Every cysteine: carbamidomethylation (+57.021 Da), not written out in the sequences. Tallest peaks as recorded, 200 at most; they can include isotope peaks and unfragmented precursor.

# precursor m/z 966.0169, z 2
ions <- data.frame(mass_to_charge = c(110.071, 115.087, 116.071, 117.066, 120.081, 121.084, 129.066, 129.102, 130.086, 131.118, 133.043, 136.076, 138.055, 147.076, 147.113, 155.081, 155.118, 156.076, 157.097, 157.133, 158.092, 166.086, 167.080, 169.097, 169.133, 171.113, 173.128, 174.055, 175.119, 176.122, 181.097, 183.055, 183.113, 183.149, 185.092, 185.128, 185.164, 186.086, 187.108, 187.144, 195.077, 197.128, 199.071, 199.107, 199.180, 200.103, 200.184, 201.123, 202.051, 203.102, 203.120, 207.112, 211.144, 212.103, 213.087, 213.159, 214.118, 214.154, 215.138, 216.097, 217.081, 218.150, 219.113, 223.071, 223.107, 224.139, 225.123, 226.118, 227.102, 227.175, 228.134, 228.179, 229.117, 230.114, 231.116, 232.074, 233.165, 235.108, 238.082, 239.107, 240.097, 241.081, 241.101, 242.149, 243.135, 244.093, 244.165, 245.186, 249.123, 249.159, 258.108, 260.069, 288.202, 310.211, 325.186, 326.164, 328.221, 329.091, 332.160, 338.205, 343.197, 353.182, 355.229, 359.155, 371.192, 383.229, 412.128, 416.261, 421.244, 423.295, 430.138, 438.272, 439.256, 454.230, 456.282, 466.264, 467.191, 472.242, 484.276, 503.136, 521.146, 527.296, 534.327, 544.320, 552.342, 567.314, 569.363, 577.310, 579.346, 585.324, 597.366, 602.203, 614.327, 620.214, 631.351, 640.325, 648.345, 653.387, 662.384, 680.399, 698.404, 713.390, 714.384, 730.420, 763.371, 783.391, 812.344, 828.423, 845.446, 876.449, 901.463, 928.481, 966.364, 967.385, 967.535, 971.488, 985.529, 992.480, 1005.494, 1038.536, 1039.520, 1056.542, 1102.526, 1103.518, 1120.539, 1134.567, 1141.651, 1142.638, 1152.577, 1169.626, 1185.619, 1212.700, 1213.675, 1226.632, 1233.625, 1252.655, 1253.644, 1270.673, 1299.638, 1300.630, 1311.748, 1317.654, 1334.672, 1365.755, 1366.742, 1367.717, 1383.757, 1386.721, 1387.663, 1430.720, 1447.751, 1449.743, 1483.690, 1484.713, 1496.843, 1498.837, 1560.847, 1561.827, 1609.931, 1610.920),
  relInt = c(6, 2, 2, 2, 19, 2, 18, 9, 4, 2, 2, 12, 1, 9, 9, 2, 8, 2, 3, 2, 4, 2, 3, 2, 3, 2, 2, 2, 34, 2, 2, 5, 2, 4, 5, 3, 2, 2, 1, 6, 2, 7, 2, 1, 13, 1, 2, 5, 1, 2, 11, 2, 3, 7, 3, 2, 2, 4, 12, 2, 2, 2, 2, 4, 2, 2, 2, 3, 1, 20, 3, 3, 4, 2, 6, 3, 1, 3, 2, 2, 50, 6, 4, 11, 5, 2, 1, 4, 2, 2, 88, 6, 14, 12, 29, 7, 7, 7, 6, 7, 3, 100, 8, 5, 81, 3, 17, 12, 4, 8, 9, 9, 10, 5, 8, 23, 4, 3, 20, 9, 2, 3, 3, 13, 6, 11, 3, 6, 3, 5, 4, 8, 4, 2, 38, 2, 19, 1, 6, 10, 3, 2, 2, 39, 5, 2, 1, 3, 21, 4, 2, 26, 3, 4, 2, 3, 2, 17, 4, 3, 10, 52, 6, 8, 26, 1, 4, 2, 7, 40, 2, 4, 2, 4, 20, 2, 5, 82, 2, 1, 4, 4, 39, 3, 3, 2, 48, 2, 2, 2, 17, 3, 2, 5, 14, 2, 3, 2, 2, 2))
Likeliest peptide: EQLLLTLQM[Oxidation]DVSQQLR
Chance of being right: 99%
Other possibilities: nothing close
Mods: oxidation on M9; Monoisotopic mass: 1930.0194 Da; Mass error: -0.1 ppm; Matched intensity: 65%; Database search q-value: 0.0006; Protein: Importin-5 (LOC118262844, A0A2H1V8C6)
Fragment annotation: y1 = 175.119; y2 = 288.202; y3 = 416.261; y4 = 544.320; y5 = 631.351; y6 = 730.420; y7 = 845.446; y8 = 992.480; y9 = 1120.539; y10 = 1233.625; y11 = 1334.672; y12 = 1447.751; y13 = 1560.847; b2 = 258.108; b3 = 371.192; b4 = 484.276; b5 = 597.366; b6 = 698.404; y1-NH3 = 158.092; y4-NH3 = 527.296; y5-NH3 = 614.327; y6-NH3 = 713.390; y7-NH3 = 828.423; y8-CH4SO = 928.481; y9-CH4SO = 1056.542; y9-H2O = 1102.526; y9-NH3 = 1103.518; y10-CH4SO = 1169.626; y11-CH4SO = 1270.673; y11-NH3 = 1317.654; y12-CH4SO = 1383.757; y12-NH3 = 1430.720; y13-CH4SO = 1496.843; y14-CH4SO = 1609.931; b2-H2O = 240.097; b2-NH3 = 241.081; b3-H2O = 353.182; b4-H2O = 466.264; b5-H2O = 579.346; b6-H2O = 680.399; a2 = 230.114; a3 = 343.197; a4 = 456.282; a5 = 569.363; VS-H2O internal = 169.097; VS internal = 187.108; LT-CO internal = 187.144; LT-H2O internal = 197.128; LL-CO internal = 199.180; QL-CO internal = 214.154; LT internal = 215.138; SQ internal = 216.097; LL internal = 227.175; QL internal = 242.149; LLT-H2O internal = 310.211; LLT internal = 328.221; y1 M+1 = 176.122; LL-CO internal M+1 = 200.184; LL internal M+1 = 228.179; b2-H2O M+1 = 241.101

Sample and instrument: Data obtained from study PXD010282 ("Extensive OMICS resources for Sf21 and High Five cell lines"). The study covers Spodoptera frugiperda and Trichoplusia ni. Sample details: strain: Sf21; material: cells; extract: tryptic peptides, high pH reversed-phase prefractionated; method: MaxQuant Andromeda peak list, HCD FTMS. The digestion used trypsin. Where isotope peaks gave a fragment's charge, it was converted to its singly charged m/z.